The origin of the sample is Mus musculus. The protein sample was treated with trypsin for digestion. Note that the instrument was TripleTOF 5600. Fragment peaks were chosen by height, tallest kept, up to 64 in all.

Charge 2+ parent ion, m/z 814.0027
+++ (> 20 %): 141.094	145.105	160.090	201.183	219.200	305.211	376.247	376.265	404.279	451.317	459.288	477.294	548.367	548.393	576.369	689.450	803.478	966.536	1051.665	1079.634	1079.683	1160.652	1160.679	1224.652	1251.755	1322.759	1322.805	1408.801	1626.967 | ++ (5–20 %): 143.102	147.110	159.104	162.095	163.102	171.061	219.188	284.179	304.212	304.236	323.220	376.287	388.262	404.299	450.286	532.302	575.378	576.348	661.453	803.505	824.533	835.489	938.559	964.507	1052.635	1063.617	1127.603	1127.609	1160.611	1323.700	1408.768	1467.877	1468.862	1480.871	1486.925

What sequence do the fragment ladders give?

Precursor (2+) at m/z 814.0027: neutral mass 1625.991 Da.

Beginning at water plus a proton (19.018), read the y ions from the C-terminus:
y1 451.317: +432.299 = K(+304.21)
y2 548.367: +97.050 = P
y3 661.453: +113.086 = L/I
y4 824.533: +163.080 = Y
y5 938.559: +114.026 = N
y(n) 1251.755: +313.196 = a gap, not read here
Final y -> MH+: 375.24 = A with the terminal +304.21

From the N-terminus, the b series, with one proton (1.007) as its origin:
b1 376.247: +375.240 = A with the terminal +304.21
b2 477.294: +101.047 = T
b3 576.369: +99.075 = V
b4 689.450: +113.081 = L/I
b5 803.505: +114.055 = N
b7 1079.634: +276.129 = perhaps E + F, or L/I + Y (order unknown)
From the final b ion to the whole peptide (MH+ minus water): 529.35 = perhaps K(+304.21) + P (order unknown)

Peptide: (+304.21)-ATVLNYLPK(+304.21) | calculated mass: 1625.997 Da. Note that the steps do not separate L from I.

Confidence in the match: 99%
Annotation:
ion	m/z
tag ion	305.211
b1	376.247
y1	451.317
b2-H2O	459.288
b2	477.294
y2	548.367
b3	576.369
y3	661.453
b4	689.450
b5	803.505
y4	824.533
y5	938.559
y6	1051.665
b7	1079.634
y8	1251.755